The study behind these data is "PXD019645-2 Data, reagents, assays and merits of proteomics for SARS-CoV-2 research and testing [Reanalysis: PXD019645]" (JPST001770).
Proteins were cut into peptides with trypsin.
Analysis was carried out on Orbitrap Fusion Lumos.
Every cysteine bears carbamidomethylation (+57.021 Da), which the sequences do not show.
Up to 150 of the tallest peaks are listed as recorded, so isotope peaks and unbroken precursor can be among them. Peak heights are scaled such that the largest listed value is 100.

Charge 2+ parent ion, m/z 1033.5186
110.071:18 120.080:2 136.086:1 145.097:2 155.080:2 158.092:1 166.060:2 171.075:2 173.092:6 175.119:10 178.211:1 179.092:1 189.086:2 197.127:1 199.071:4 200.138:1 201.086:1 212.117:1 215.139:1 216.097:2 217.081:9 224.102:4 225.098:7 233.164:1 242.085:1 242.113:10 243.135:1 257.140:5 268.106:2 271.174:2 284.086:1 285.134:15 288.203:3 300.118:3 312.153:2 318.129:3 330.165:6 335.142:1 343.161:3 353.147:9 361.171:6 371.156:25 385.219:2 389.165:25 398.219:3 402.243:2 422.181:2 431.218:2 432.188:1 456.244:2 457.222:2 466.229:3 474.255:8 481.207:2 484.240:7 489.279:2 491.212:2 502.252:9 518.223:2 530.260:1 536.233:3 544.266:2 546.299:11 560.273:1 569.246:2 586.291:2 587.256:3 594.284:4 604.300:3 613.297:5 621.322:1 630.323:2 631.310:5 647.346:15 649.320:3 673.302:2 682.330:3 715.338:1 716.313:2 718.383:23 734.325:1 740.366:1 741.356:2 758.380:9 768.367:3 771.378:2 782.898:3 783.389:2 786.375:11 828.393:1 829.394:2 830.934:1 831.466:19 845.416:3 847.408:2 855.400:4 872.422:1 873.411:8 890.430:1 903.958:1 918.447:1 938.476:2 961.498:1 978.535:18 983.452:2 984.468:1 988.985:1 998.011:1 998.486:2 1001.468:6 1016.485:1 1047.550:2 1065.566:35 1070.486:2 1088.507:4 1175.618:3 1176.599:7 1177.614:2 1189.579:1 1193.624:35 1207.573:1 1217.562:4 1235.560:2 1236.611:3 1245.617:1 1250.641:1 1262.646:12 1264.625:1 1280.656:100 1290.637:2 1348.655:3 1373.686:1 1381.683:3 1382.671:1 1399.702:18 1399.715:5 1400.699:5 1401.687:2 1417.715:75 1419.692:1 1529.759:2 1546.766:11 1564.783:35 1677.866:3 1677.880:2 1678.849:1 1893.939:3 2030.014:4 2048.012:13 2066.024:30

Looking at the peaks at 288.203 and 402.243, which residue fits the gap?
The residue matching the gap of 114.040 is asparagine (N), residue mass 114.043.

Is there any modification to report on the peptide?
Nope.

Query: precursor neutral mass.
Mass (neutral) 2065.023 Da, computed as (m/z − 1.00728) × 2.

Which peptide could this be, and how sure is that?
ATSEIFHSQSFLATGSNLR [very strong, 99%]

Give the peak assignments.
175.12 [y(1)], 288.20 [y(2)], 402.24 [y(3)], 489.28 [y(4)], 546.30 [y(5)], 647.35 [y(6)], 718.38 [y(7)], 831.47 [y(8)], 978.54 [y(9)], 1065.57 [y(10)], 1193.62 [y(11)], 1280.66 [y(12)], 1417.72 [y(13)], 1564.78 [y(14)], 782.90 [y(14)++], 1677.87 [y(15)], 903.96 [y(16)++], 1893.94 [y(17)], 173.09 [b(2)], 389.17 [b(4)], 502.25 [b(5)], 649.32 [b(6)], 786.38 [b(7)], 873.41 [b(8)], 1001.47 [b(9)], 1088.51 [b(10)], 1235.56 [b(11)], 1348.66 [b(12)], 1419.69 [b(13)], 158.09 [y(1)-NH3], 271.17 [y(2)-NH3], 385.22 [y(3)-NH3], 630.32 [y(6)-NH3], 1047.55 [y(10)-H2O], 1175.62 [y(11)-H2O], 1176.60 [y(11)-NH3], 1262.65 [y(12)-H2O], 1399.70 [y(13)-H2O], 1546.77 [y(14)-H2O], 938.48 [y(17)-H2O++], 988.99 [y(18)-H2O++], 155.08 [b(2)-H2O], 242.11 [b(3)-H2O], 371.16 [b(4)-H2O], 484.24 [b(5)-H2O], 631.31 [b(6)-H2O], 768.37 [b(7)-H2O], 855.40 [b(8)-H2O], 983.45 [b(9)-H2O], 1070.49 [b(10)-H2O], 536.23 [b(10)-NH3++], 1217.56 [b(11)-H2O], 145.10 [a(2)], 361.17 [a(4)], 474.26 [a(5)], 621.32 [a(6)], 758.38 [a(7)], 845.42 [a(8)], 1207.57 [a(11)], 2066.02 [precursor], 171.08 [int TS-H2O], 189.09 [int TS], 199.07 [int SE-H2O], 215.14 [int EI-CO], 216.10 [int SQ], 217.08 [int SE], 225.10 [int HS], 243.14 [int EI], 257.14 [int FH-CO], 285.13 [int FH], 300.12 [int TSE-H2O], 312.15 [int SEI-H2O], 318.13 [int TSE], 330.17 [int SEI], 398.22 [int IFH], 110.07 [Imm-H], 120.08 [Imm-F], 1400.70 [y(13)-H2O isotope]

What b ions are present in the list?
b2, b4, b5, b6, b7, b8, b9, b10, b11, b12 and b13.

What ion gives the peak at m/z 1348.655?
mz=1348.655; ion=b(12); description=the first 12 residues (ATSEIFHSQSFL), charge 1+

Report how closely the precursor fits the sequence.
A theoretical m/z of 1033.5187 puts the error at -0.1 ppm.

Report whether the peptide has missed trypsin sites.
The peptide contains none.